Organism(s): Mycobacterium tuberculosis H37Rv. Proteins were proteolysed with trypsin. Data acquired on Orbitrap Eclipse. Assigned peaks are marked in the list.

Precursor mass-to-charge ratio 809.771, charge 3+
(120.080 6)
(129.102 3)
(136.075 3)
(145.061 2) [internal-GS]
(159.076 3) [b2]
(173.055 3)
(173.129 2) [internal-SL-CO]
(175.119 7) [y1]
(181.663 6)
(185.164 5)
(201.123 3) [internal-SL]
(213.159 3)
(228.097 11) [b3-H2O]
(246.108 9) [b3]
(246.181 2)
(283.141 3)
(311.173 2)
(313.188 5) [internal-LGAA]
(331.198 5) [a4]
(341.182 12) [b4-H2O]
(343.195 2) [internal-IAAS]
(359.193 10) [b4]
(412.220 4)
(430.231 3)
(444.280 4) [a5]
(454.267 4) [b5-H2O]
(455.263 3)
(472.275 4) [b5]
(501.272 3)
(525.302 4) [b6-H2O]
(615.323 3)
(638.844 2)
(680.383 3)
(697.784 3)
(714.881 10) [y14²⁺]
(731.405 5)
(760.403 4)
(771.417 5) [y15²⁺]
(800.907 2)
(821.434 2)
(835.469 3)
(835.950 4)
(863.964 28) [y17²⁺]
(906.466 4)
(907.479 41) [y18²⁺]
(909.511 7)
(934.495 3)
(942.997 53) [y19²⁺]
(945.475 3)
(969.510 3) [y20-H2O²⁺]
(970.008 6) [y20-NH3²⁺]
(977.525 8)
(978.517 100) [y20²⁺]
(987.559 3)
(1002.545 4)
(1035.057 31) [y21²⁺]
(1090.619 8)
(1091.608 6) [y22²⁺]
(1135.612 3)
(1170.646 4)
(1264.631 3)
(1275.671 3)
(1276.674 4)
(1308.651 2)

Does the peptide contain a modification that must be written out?
The answer is no.

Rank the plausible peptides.
TGSLIAASGQLGAALSGAAEEQIRR
Confidence: secure
Could also be: none in contention

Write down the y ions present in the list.
y1, y14, y15, y17, y18, y19, y20, y21 and y22.

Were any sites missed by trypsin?
Count: 1. Location: after R24.

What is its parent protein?
Dimethylallyltranstransferase (grcC2, O05572), residues 177 to 201.